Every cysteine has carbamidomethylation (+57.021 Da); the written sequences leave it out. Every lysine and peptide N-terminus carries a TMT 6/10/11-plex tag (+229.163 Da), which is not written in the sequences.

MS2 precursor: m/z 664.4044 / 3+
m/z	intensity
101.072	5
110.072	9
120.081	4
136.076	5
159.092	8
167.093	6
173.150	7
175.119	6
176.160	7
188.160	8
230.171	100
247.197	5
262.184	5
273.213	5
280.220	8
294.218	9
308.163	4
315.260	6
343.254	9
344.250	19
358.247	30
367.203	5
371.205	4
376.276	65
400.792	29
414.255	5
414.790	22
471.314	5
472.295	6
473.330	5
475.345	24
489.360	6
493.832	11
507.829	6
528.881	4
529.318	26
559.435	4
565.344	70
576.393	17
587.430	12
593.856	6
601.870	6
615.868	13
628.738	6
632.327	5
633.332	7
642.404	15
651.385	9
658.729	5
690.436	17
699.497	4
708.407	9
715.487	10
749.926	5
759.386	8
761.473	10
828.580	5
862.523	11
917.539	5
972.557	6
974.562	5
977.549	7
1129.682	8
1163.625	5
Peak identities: 376.276 y1 +K, 475.345 y2 +V, 576.393 y3 +T, 690.436 y4 +N, 761.473 y5 +A, 862.523 y6 +T, 977.549 y7 +D, 1163.625 y8 +W, 587.430 b1 +K, 294.218 b1^2+, 715.487 b2 +Q, 358.247 b2^2+, 828.580 b3 +L, 414.790 b3^2+, 507.829 b4^2+ +W, 1129.682 b5 +D, 565.344 b5^2+, 615.868 b6^2+ +T, 651.385 b7^2+ +A, 708.407 b8^2+ +N, 749.926 b9-18^2+, 559.435 a1, 658.729 precursor-17^3+, 101.072 immonium Q, 159.092 immonium W, 230.171 intact tag
Candidate: KQLWDTANTVK
Conf.: very strong, 99%
Theoretical neutral mass: 1990.1820 Da
Error: +4.7 ppm
Matched intensity: 62%
Bonds covered: 10 of 10
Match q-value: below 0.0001
Protein: Glycogen [starch] synthase, muscle (Gys1, Q9Z1E4)
Location: 387-397
Species: Mus musculus
Neutral mass: 1990.191 Da

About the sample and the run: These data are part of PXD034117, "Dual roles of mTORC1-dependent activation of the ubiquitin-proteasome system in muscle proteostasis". This sample is of Mus musculus origin. Sample details: material: skeletal muscle. Proteolysis was carried out with trypsin. Mass spectrometer used: Q Exactive HF.